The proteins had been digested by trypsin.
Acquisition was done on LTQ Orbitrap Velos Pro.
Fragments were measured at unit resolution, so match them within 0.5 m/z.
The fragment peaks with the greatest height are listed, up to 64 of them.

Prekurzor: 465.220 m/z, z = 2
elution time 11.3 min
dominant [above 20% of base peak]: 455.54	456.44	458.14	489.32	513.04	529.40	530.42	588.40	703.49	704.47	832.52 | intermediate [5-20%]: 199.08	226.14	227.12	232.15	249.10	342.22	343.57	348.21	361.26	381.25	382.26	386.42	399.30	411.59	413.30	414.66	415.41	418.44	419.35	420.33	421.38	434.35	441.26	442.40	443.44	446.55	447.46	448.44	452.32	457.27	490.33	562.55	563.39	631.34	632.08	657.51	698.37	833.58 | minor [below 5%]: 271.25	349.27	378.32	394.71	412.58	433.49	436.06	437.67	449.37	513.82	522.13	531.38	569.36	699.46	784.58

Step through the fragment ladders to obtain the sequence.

For the precursor at m/z 465.220 in charge state 2+, the neutral mass is 928.425 Da.

y series, read from the C-terminus, beginning at water plus a proton (19.018):
y2 232.15: +213.13 = a gap (could be G + R, or N + V, in either order)
y3 361.26: +129.11 = E
y4 489.32: +128.06 = K/Q
y5 588.40: +99.08 = V
y6 703.49: +115.09 = D
y7 832.52: +129.03 = E
Subtract the last y ion from the whole peptide (MH+): 96.91 = P

b ladder, starting at 1.007 for a proton, read from the N-terminus:
b2 227.12: +226.11 = a gap (could be E + P, or L/I + L/I, in either order)
b3 342.22: +115.10 = D
b4 441.26: +99.04 = V
b5 569.36: +128.10 = K/Q
b6 698.37: +129.01 = E
From the final b ion to the whole peptide (MH+ minus water): 213.05 = a gap (could be G + R, or N + V, in either order)

These singly charged ions give only part of the sequence: PEDV(K/Q)E(213.13 Da).

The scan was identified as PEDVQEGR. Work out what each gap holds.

- GR: calculated 213.123, observed 213.13
Peptide mass: 928.425 Da (calculated).

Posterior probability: 99%
Peak assignments: 703.49: y6, 704.47: y6 M+1, 489.32: y4, 832.52: y7, 588.40: y5, 342.22: b3, 227.12: b2, 698.37: b6, 441.26: b4, 232.15: y2, 199.08: a2, 361.26: y3, 413.30: a4, 833.58: y7 M+1, 490.33: y4 M+1, 569.36: b5, 699.46: b6 M+1